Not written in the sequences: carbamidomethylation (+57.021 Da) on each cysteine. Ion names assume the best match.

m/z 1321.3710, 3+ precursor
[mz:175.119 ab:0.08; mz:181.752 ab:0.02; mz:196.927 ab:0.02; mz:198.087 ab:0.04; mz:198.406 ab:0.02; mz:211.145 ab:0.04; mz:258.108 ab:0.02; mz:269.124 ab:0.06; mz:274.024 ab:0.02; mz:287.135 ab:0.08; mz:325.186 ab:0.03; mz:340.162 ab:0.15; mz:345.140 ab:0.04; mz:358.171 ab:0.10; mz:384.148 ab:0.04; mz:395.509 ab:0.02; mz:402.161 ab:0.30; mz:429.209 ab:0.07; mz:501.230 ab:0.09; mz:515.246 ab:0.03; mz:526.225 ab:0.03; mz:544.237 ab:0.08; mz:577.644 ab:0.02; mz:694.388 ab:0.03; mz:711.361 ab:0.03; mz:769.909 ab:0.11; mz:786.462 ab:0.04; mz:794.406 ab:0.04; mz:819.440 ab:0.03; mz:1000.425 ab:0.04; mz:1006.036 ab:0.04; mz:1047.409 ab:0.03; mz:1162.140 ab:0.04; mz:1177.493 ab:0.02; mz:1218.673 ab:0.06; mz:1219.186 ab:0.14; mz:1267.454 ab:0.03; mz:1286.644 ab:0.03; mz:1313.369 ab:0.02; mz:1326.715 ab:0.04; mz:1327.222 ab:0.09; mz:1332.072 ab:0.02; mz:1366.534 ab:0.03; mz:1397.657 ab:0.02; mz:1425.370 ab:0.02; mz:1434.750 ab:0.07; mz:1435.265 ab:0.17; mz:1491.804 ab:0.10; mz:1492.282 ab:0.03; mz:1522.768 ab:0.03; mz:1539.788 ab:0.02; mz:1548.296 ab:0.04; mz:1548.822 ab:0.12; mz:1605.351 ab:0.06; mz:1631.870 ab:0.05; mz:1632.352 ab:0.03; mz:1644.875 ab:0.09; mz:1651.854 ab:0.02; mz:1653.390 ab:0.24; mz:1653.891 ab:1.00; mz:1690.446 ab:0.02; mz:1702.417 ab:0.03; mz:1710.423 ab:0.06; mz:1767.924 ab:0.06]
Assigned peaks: y1 at 175.12; y6 at 786.46; y13++ at 769.91; y14++ at 819.44; y21++ at 1162.14; y22++ at 1218.67; y24++ at 1326.72; y26++ at 1434.75; y30++ at 1653.39; b3 at 287.14; b4 at 358.17; b5 at 429.21; b6 at 544.24; y28-NH3++ at 1539.79; y30-NH3++ at 1644.88; b3-H2O at 269.12; b4-H2O at 340.16; b6-H2O at 526.23; internal-AAD at 258.11; internal-PIN at 325.19; internal-SAAD at 345.14; y24++ 13C at 1327.22
First choice: [+43.0058]-VGSAADIPINISETDLSLLTATVVPPSGREEPCLLKR
Confidence: good
Lower-ranked matches: none in contention
Mods: carbamylation on the N-terminus; Theoretical neutral mass: 3961.0830 Da; Intensity explained: 34%; Source protein: Filamin-A (FLNA, P21333); Neutral mass: 3961.091 Da; Order taken from the database: V1-S3, P8-I11, S12-E13, T14-D15, S17-V23, P25-E31, P32-K36

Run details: Organism(s): Homo sapiens. Experimental condition: clinical group: histologically normal; time: fetal; material: testis; extract: basic reversed-phase peptide fractionation; method: basic reversed-phase fractionation, LTQ Orbitrap Elite; fraction: 01. Cleavage enzyme: trypsin. The technique used to fragment the peptides was HCD.